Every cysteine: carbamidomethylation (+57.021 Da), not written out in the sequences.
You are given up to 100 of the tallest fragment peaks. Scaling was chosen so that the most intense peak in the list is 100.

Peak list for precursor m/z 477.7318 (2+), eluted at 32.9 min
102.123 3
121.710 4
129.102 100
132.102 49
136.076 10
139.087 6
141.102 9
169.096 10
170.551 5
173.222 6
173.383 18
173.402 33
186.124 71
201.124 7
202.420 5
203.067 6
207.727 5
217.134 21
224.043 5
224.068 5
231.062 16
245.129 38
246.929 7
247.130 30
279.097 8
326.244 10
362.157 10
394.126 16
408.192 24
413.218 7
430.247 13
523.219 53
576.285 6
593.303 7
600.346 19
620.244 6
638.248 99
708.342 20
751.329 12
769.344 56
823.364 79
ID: GKPFYDDL
ID confidence: very strong
Other contenders: none found
Modified residues: none | Theoretical neutral mass: 953.4494 Da | Mass error: -0.4 ppm | Intensity explained: 72% | Protein: Nucleoside diphosphate kinase (ndk, A0A0D8FYY3) | Position in protein: 54-61 | Species: Ferrimicrobium acidiphilum | Observed mass: 953.449 Da | Cleavage: one end was not made by the enzyme | Residues the ladder does not order: G1-K2, P3-F4
Peak annotations:
638.248,int. PFYDD
823.364,b7
186.124,b2
769.344,y6
523.219,int. PFYD
132.102,y1
245.129,int. PF
247.130,y2
408.192,int. PFY
217.134,int. PF-CO
708.342,b6
231.062,int. DD
394.126,int. YDD
430.247,b4
751.329,y6-H2O
136.076,imm. Y
362.157,y3
169.096,b2-NH3
279.097,int. YD
413.218,b4-NH3
593.303,b5
576.285,b5-NH3
203.067,int. DD-CO

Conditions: Origin (species): Ferrimicrobium acidiphilum DSM 19497. The protein sample was treated with trypsin for digestion. How were the spectra acquired? On Orbitrap Fusion, using HCD.